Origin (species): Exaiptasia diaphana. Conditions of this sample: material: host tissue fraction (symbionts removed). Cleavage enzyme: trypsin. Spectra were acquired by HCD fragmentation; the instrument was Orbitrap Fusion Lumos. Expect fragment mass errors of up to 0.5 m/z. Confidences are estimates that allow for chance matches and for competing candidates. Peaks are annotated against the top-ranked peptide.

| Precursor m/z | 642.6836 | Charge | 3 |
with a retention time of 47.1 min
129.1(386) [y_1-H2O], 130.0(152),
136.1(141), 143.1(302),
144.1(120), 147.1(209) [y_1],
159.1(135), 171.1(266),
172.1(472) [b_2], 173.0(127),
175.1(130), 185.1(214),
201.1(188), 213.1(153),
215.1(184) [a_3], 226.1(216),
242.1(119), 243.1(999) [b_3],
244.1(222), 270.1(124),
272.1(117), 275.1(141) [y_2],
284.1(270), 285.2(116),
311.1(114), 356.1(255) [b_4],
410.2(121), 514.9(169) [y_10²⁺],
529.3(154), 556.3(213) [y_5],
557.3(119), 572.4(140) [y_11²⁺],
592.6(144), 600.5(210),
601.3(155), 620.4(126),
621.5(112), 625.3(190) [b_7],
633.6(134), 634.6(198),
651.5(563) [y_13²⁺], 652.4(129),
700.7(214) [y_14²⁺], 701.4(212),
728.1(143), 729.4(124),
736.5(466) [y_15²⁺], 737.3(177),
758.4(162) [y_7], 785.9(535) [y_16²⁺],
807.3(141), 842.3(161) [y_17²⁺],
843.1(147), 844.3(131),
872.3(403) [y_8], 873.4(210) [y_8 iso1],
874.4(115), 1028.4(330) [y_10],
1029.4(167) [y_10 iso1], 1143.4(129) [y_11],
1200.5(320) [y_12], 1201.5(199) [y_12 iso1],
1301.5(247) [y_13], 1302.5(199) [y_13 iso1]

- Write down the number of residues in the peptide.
  Length: 20 residues.

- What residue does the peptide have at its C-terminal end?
  K (lysine).

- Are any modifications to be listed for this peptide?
  No, none to report.

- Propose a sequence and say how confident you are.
  NGAIVAVTGDGVNDSPALKK
Estimated probability: 0.99

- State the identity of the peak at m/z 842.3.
  m/z 842.3 is assigned as y_17²⁺, that is, the last 17 residues (IVAVTGDGVNDSPALKK), charge 2+.

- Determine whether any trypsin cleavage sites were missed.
  No cut occurred after K19, so the count is 1.

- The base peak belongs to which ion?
  The signal at m/z 243.1 corresponds to b_3, namely the first 3 residues (NGA), charge 1+.